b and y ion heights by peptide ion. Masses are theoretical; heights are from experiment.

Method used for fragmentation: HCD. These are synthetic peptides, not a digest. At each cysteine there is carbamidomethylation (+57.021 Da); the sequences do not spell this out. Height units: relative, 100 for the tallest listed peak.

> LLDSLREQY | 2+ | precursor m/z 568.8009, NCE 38
productMz:182.081; abundance:13; label:y1
productMz:227.175; abundance:14; label:b2
productMz:342.202; abundance:5; label:b3
productMz:429.234; abundance:1; label:b4
productMz:595.283; abundance:8; label:y4
productMz:698.420; abundance:2; label:b6
productMz:708.367; abundance:7; label:y5
productMz:795.400; abundance:42; label:y6
productMz:827.462; abundance:1; label:b7
productMz:910.427; abundance:100; label:y7
productMz:955.521; abundance:2; label:b8
productMz:1023.511; abundance:25; label:y8

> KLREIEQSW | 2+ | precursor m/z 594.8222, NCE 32
productMz:205.097; abundance:100; label:y1
productMz:292.129; abundance:99; label:y2
productMz:320.711; abundance:3; label:b5(2+)
productMz:385.232; abundance:15; label:b6(2+)
productMz:398.287; abundance:6; label:b3
productMz:420.188; abundance:3; label:y3
productMz:449.261; abundance:32; label:b7(2+)
productMz:492.777; abundance:51; label:b8(2+)
productMz:527.330; abundance:11; label:b4
productMz:640.414; abundance:27; label:b5
productMz:769.457; abundance:75; label:b6
productMz:897.515; abundance:97; label:b7
productMz:947.458; abundance:14; label:y7
productMz:984.547; abundance:48; label:b8
productMz:1060.542; abundance:19; label:y8

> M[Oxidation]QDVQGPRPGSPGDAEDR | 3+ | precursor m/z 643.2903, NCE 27
productMz:175.119; abundance:6; label:y1
productMz:276.101; abundance:15; label:b2
productMz:290.146; abundance:5; label:y2
productMz:380.167; abundance:7; label:y7(2+)
productMz:391.128; abundance:14; label:b3
productMz:423.683; abundance:1; label:y8(2+)
productMz:464.719; abundance:3; label:b8(2+)
productMz:490.197; abundance:9; label:b4
productMz:490.226; abundance:8; label:y4
productMz:500.720; abundance:4; label:y10(2+)
productMz:578.771; abundance:1; label:y11(2+)
productMz:605.253; abundance:2; label:y5
productMz:618.255; abundance:5; label:b5
productMz:627.297; abundance:17; label:y12(2+)
productMz:655.808; abundance:73; label:y13(2+)
productMz:662.274; abundance:2; label:y6
productMz:719.837; abundance:59; label:y14(2+)
productMz:759.327; abundance:6; label:y7
productMz:769.371; abundance:39; label:y15(2+)
productMz:826.885; abundance:100; label:y16(2+)
productMz:877.376; abundance:2; label:b17(2+)
productMz:890.914; abundance:14; label:y17(2+)
productMz:928.431; abundance:3; label:b8
productMz:1000.433; abundance:4; label:y10

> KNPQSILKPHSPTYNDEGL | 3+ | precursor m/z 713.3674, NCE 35
productMz:132.102; abundance:89; label:y1
productMz:189.123; abundance:100; label:y2
productMz:243.145; abundance:35; label:b2
productMz:278.148; abundance:2; label:b5(2+)
productMz:318.166; abundance:3; label:y3
productMz:340.198; abundance:3; label:b3
productMz:468.257; abundance:8; label:b4
productMz:547.236; abundance:2; label:y5
productMz:555.289; abundance:11; label:b5
productMz:572.335; abundance:6; label:b10(2+)
productMz:615.851; abundance:10; label:b11(2+)
productMz:668.373; abundance:11; label:b6
productMz:714.902; abundance:8; label:b13(2+)
productMz:781.457; abundance:11; label:b7
productMz:796.433; abundance:5; label:b14(2+)
productMz:853.455; abundance:6; label:b15(2+)
productMz:908.400; abundance:3; label:y8
productMz:909.552; abundance:6; label:b8
productMz:910.968; abundance:11; label:b16(2+)
productMz:975.489; abundance:2; label:b17(2+)
productMz:1143.663; abundance:3; label:b10
productMz:1230.695; abundance:2; label:b11

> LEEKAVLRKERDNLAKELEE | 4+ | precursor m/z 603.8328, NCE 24
productMz:148.060; abundance:17; label:y1
productMz:243.134; abundance:50; label:b2
productMz:571.309; abundance:17; label:b5
productMz:724.066; abundance:100; label:y18(3+)
productMz:767.080; abundance:33; label:y19(3+)

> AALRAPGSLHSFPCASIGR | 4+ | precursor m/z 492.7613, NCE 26
productMz:143.081; abundance:6; label:b2
productMz:175.119; abundance:5; label:y1
productMz:216.632; abundance:7; label:y4(2+)
productMz:232.140; abundance:33; label:y2
productMz:252.150; abundance:3; label:y5(2+)
productMz:345.224; abundance:35; label:y3
productMz:380.692; abundance:8; label:y7(2+)
productMz:403.556; abundance:6; label:b12(3+)
productMz:432.257; abundance:100; label:y4
productMz:483.304; abundance:1; label:b5
productMz:487.780; abundance:11; label:b10(2+)
productMz:503.294; abundance:66; label:y5
productMz:531.296; abundance:26; label:b11(2+)
productMz:541.940; abundance:4; label:b16(3+)
productMz:604.830; abundance:80; label:b12(2+)
productMz:609.321; abundance:16; label:y17(3+)
productMz:633.000; abundance:7; label:y18(3+)
productMz:653.357; abundance:16; label:b13(2+)
productMz:663.324; abundance:9; label:y6
productMz:733.372; abundance:35; label:b14(2+)
productMz:760.377; abundance:6; label:y7
productMz:768.891; abundance:15; label:b15(2+)
productMz:812.407; abundance:4; label:b16(2+)
productMz:837.494; abundance:6; label:b9
productMz:974.553; abundance:2; label:b10
productMz:1061.585; abundance:1; label:b11
productMz:1208.653; abundance:4; label:b12

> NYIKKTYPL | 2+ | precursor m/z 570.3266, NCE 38
productMz:229.155; abundance:100; label:y2
productMz:278.114; abundance:25; label:b2
productMz:391.198; abundance:12; label:b3
productMz:392.218; abundance:6; label:y3
productMz:431.773; abundance:2; label:y7(2+)
productMz:513.305; abundance:2; label:y8(2+)
productMz:621.361; abundance:6; label:y5
productMz:647.388; abundance:2; label:b5
productMz:748.435; abundance:4; label:b6
productMz:749.456; abundance:13; label:y6
productMz:862.540; abundance:4; label:y7
productMz:911.499; abundance:3; label:b7

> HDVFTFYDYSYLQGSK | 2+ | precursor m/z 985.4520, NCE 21
productMz:253.093; abundance:100; label:b2
productMz:291.166; abundance:40; label:y3
productMz:352.162; abundance:100; label:b3
productMz:419.225; abundance:27; label:y4
productMz:499.230; abundance:67; label:b4
productMz:532.309; abundance:24; label:y5
productMz:600.278; abundance:40; label:b5
productMz:695.372; abundance:27; label:y6
productMz:747.346; abundance:64; label:b6
productMz:782.404; abundance:38; label:y7
productMz:910.409; abundance:40; label:b7
productMz:945.468; abundance:53; label:y8
productMz:1025.436; abundance:42; label:b8
productMz:1060.495; abundance:53; label:y9
productMz:1188.500; abundance:7; label:b9
productMz:1223.558; abundance:78; label:y10
productMz:1275.532; abundance:9; label:b10
productMz:1370.626; abundance:38; label:y11
productMz:1471.674; abundance:42; label:y12
productMz:1618.742; abundance:31; label:y13
productMz:1717.811; abundance:9; label:y14

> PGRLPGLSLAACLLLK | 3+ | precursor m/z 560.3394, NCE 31
productMz:147.113; abundance:15; label:y1
productMz:155.081; abundance:2; label:b2
productMz:260.197; abundance:12; label:y2
productMz:261.163; abundance:3; label:b5(2+)
productMz:289.674; abundance:11; label:b6(2+)
productMz:311.183; abundance:5; label:b3
productMz:323.701; abundance:2; label:y5(2+)
productMz:346.216; abundance:19; label:b7(2+)
productMz:359.220; abundance:2; label:y6(2+)
productMz:373.281; abundance:10; label:y3
productMz:389.732; abundance:46; label:b8(2+)
productMz:394.739; abundance:2; label:y7(2+)
productMz:424.267; abundance:8; label:b4
productMz:446.274; abundance:17; label:b9(2+)
productMz:451.281; abundance:3; label:y8(2+)
productMz:481.793; abundance:11; label:b10(2+)
productMz:486.365; abundance:8; label:y4
productMz:517.311; abundance:4; label:b11(2+)
productMz:578.341; abundance:25; label:b6
productMz:597.327; abundance:7; label:b12(2+)
productMz:628.376; abundance:2; label:y12(2+)
productMz:646.396; abundance:25; label:y5
productMz:653.869; abundance:4; label:b13(2+)
productMz:691.425; abundance:36; label:b7
productMz:710.411; abundance:2; label:b14(2+)
productMz:717.433; abundance:62; label:y6
productMz:778.457; abundance:42; label:b8
productMz:788.470; abundance:100; label:y7
productMz:791.479; abundance:7; label:y15(2+)
productMz:891.541; abundance:12; label:b9
productMz:901.554; abundance:18; label:y8
productMz:962.578; abundance:4; label:b10
productMz:988.586; abundance:16; label:y9